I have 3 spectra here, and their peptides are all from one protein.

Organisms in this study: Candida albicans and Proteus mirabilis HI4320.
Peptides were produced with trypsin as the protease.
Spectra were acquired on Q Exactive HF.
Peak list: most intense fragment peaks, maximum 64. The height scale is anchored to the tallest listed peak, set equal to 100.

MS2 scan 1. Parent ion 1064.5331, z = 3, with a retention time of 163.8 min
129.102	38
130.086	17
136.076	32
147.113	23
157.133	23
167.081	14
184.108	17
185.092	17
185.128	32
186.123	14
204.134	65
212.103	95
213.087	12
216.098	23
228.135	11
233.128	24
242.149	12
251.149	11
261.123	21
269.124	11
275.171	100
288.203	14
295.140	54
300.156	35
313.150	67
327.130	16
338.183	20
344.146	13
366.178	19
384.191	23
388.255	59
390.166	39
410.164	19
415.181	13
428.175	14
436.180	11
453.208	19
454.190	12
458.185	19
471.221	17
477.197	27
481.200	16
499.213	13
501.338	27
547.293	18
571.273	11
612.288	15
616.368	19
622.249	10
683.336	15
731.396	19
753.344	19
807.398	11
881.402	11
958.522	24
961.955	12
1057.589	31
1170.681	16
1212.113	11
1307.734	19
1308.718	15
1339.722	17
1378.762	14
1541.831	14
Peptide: LADPNTASPYESYLQYAHIVNIDDIIAGK (secure)
Fragment matches:
275.171: y3
212.103: internal-PN
313.150: internal-PNT
204.134: y2
388.255: y4
295.140: internal-PNT-H2O
390.166: internal-PYE
129.102: y1-H2O
300.156: b3
136.076: immonium Y
185.128: b2
1057.589: y10
501.338: y5
477.197: internal-SPYE
233.128: internal-PY-CO
958.522: y9
147.113: y1
157.133: a2
216.098: internal-NT
261.123: internal-PY
1307.734: y12
458.185: internal-NIDD
616.368: y6
753.344: b8-NH3
731.396: y7
471.221: internal-PNTAS
130.086: y1-NH3
184.108: internal-PN-CO
185.092: internal-SP
1170.681: y11
327.130: internal-DPN
683.336: b7
186.123: y2-H2O
167.081: internal-SP-H2O
1378.762: y13
428.175: internal-DPNT
1541.831: y14
344.146: internal-IDD
213.087: internal-DP
242.149: internal-LQ
228.135: internal-NI
251.149: internal-HI

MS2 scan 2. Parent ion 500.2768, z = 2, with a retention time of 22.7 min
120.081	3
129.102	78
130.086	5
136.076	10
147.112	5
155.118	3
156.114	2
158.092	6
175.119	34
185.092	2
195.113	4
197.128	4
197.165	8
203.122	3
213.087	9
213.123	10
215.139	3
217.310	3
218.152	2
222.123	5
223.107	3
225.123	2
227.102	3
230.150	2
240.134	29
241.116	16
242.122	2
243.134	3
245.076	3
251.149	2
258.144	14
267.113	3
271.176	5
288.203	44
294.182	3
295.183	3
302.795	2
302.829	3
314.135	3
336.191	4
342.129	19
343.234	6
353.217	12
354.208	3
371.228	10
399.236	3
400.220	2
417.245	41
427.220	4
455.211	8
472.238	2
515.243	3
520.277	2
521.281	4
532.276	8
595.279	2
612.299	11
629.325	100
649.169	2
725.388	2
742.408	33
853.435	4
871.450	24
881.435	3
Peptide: KEIPDELR (secure)
Fragment matches:
629.325: y5
288.203: y2
417.245: y3
175.119: y1
742.408: y6
240.134: b2-H2O
871.450: y7
342.129: internal-PDE
241.116: b2-NH3
258.144: b2
353.217: b3-H2O
612.299: y5-NH3
371.228: b3
213.087: internal-PD
532.276: y4
455.211: internal-EIPD
158.092: y1-NH3
343.234: a3
271.176: y2-NH3
853.435: y7-H2O
427.220: y7-H2O 2+
515.243: y4-NH3
215.139: internal-EI-CO
245.076: internal-DE
243.134: internal-EI
399.236: y3-H2O
230.150: a2
185.092: internal-PD-CO
225.123: internal-EI-H2O
725.388: y6-NH3
400.220: y3-NH3

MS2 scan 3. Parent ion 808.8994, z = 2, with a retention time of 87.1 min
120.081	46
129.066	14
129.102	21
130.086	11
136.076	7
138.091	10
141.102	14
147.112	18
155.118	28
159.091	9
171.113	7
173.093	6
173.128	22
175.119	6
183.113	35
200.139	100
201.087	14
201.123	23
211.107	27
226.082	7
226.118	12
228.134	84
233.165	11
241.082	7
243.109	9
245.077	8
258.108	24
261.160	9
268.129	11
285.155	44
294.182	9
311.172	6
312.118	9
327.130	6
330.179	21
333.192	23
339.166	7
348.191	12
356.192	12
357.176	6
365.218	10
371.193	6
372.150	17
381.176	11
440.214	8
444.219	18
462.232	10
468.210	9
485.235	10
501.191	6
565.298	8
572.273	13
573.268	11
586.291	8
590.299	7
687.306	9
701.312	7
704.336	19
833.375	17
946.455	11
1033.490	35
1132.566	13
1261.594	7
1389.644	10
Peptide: NLGAEVSLENQEWK (secure)
Fragment matches:
200.139: a2
228.134: b2
285.155: b3
1033.490: y8
183.113: internal-SL-H2O
211.107: b2-NH3
258.108: internal-QE
201.123: internal-SL
333.192: y2
173.128: internal-SL-CO
129.102: y1-H2O
704.336: y5
147.112: y1
444.219: y3-H2O
372.150: internal-ENQ
833.375: y6
129.066: internal-GA
201.087: internal-AE
1132.566: y9
572.273: y4-H2O
356.192: b4
130.086: y1-NH3
573.268: y4-NH3
946.455: y7
268.129: b3-NH3
462.232: y3
1389.644: y12
485.235: b5
687.306: y5-NH3
159.091: immonium W
243.109: internal-NQ
468.210: b5-NH3
590.299: y4
171.113: internal-LG
1261.594: y10
339.166: b4-NH3
501.191: internal-ENQE
357.176: internal-LEN
371.193: internal-LGAE
173.093: internal-AE-CO

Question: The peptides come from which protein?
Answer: Periplasmic oligopeptide-binding protein OppA (oppA, B4EXB0, Proteus mirabilis).

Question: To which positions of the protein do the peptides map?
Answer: LADPNTASPYESYLQYAHIVNIDDIIAGK (127-155), KEIPDELR (285-292), NLGAEVSLENQEWK (413-426).

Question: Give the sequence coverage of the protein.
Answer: Residue count: 51 covered of 545 total (9%).